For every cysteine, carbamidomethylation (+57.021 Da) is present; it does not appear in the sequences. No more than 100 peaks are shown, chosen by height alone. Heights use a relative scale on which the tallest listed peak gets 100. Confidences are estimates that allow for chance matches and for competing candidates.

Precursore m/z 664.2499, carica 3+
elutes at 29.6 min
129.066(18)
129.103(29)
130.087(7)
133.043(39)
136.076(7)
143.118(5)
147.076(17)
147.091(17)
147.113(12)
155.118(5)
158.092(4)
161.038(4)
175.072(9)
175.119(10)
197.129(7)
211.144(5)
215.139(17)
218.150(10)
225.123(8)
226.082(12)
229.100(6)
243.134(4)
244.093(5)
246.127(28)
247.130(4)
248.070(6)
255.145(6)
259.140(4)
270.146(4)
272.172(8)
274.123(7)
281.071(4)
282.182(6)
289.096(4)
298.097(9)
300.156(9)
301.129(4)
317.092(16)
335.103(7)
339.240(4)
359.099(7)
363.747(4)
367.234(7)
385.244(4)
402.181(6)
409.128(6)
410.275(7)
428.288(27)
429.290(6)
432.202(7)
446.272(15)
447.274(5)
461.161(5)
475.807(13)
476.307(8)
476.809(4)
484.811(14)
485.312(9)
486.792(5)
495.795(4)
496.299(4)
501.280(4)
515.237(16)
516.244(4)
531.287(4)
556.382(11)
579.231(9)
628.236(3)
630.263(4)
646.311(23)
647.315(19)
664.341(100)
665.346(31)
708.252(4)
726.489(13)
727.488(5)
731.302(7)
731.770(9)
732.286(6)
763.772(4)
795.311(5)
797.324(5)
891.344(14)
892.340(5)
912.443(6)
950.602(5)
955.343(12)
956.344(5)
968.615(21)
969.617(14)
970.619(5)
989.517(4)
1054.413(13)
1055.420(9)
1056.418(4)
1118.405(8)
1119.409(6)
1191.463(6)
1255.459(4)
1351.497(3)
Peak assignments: 133.043: Imm-C(cam); 136.076: Imm-Y; 147.076: a2; 158.092: y1-NH3; 175.072: b2; 175.119: y1; 255.145: y2-NH3; 272.172: y2; 317.092: b3-H2O; 335.103: b3; 432.202: y3; 515.237: y4-CH4SO; 516.244: y4-CH4SO M+1; 579.231: y4; 628.236: y9^2; 630.263: y5-CH4SO; 708.252: y10^2; 763.772: y11-NH3^2; 795.311: y6; 891.344: y7-CH4SO; 892.340: y7-CH4SO M+1; 955.343: y7; 956.344: y7 M+1; 1054.413: y8-CH4SO; 1055.420: y8-CH4SO M+1; 1056.418: y8-CH4SO M+2; 1118.405: y8; 1119.409: y8 M+1; 1191.463: y9-CH4SO; 1255.459: y9; 1351.497: y10-CH4SO
Peptide: SSCIQCHYCTDM(ox)CPR, very high
Elemental formula: C76H119N25O28S5
Matched intensity: 28%
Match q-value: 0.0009
Order not fixed by the main ion series: I4-Q5, T10-D11

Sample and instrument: Experimental condition: organism: Clostridium kluyveri-dominated enrichment culture; material: cell pellet; medium: mineral medium. The digesting enzyme was trypsin. Instrument: Q Exactive (fragmentation by HCD).